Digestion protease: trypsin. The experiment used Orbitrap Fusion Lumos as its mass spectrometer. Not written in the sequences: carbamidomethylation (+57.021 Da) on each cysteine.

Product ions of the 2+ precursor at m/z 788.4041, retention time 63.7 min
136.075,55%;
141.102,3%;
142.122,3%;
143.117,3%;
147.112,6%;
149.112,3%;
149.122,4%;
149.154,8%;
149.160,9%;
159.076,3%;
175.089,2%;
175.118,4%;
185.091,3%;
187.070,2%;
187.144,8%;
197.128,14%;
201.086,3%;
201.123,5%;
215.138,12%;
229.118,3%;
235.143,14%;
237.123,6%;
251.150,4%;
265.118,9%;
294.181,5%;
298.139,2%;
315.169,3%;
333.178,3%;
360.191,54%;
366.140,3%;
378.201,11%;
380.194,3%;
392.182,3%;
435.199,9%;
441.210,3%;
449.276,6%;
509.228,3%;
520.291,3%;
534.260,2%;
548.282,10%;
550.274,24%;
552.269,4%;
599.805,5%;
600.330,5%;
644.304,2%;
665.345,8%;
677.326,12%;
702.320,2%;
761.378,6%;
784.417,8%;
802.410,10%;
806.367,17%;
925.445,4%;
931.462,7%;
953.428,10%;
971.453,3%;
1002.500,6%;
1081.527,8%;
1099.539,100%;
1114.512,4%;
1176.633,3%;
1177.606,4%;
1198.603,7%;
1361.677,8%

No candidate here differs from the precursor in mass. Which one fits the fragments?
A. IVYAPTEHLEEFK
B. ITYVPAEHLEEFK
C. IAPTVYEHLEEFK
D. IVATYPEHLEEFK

ITYVPAEHLEEFK, candidate B.

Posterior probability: 99%
Ions assigned: immonium Y at 136.075; y1 at 147.112; a2 at 187.144; b2-H2O at 197.128; int. AE at 201.086; b2 at 215.138; int. TY-CO at 237.123; int. HL at 251.150; int. TY at 265.118; y2 at 294.181; int. PAE at 298.139; b3-H2O at 360.191; b3 at 378.201; int. EHL at 380.194; int. PAEH at 435.199; y4-H2O at 534.260; int. PAEHL at 548.282; y9^2+ at 550.274; y4 at 552.269; y10^2+ at 599.805; y5 at 665.345; int. PAEHLE at 677.326; y6 at 802.410; y7 at 931.462; y8 at 1002.500; y9-H2O at 1081.527; y9 at 1099.539; y10 at 1198.603; y11 at 1361.677